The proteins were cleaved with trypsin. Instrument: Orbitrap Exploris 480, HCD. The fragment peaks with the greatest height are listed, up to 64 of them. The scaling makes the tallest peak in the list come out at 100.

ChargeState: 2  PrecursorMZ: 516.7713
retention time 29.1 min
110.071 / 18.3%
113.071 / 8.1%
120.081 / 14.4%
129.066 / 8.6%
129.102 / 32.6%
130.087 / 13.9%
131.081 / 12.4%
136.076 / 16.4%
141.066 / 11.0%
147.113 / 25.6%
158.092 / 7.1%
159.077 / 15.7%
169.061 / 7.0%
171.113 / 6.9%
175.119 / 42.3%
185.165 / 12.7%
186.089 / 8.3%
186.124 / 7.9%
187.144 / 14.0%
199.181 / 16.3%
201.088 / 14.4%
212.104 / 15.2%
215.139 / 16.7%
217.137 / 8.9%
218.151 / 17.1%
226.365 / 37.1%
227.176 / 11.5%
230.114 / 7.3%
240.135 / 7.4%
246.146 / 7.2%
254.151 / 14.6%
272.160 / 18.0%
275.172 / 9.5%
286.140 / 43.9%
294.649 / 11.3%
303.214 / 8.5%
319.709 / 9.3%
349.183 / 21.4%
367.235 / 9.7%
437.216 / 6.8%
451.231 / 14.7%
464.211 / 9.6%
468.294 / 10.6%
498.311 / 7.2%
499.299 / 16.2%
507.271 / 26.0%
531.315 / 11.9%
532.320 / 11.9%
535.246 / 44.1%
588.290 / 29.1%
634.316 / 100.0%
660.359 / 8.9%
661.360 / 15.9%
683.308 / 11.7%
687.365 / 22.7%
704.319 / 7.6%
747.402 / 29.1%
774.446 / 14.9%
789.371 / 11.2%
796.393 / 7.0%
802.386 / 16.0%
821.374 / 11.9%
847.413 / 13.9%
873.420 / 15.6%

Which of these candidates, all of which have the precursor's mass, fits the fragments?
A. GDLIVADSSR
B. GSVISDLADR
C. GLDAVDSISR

The answer is A, GDLIVADSSR.

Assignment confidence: 0.99
Fragment matches: 158.092: y1-NH3, 175.119: y1, 286.140: b3, 349.183: y3, 464.211: y4, 535.246: y5, 634.316: y6, 747.402: y7